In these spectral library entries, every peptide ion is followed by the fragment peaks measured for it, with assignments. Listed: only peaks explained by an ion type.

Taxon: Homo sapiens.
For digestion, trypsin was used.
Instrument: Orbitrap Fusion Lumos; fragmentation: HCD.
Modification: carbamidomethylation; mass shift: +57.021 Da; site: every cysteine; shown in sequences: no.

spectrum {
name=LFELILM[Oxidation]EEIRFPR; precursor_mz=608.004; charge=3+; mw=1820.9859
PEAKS
* 854.958;11.5 y13^2
* 822.964;33.9 y13-64^2
* 800.436;4.6 y6-17
* 781.428;28.7 y12^2
* 772.923;8.6 y12-18^2 isotope
* 772.416;6.0 y12-18^2
* 749.428;100.0 y12-64^2
* 716.905;21.1 y11^2
* 684.906;53.5 y11-64^2
* 671.402;7.5 y5-17
* 660.364;19.0 y10^2
* 628.866;38.5 y10-64^2 isotope
* 628.364;33.8 y10-64^2
* 603.819;15.4 y9^2
* 571.821;37.8 y9-64^2
* 547.278;8.2 y8^2
* 515.279;8.5 y8-64^2
* 503.288;4.8 b4
* 473.762;4.6 y7^2
* 419.242;5.8 y3
* 409.237;7.3 y6^2
* 390.204;26.7 b3
* 356.219;7.6 int ELI
* 344.717;11.3 y5^2
* 272.172;10.1 y2
* 261.160;35.2 b2
* 233.165;99.2 a2
* 175.119;10.8 y1
* 120.081;81.9 imm F
}
ID confidence: 99%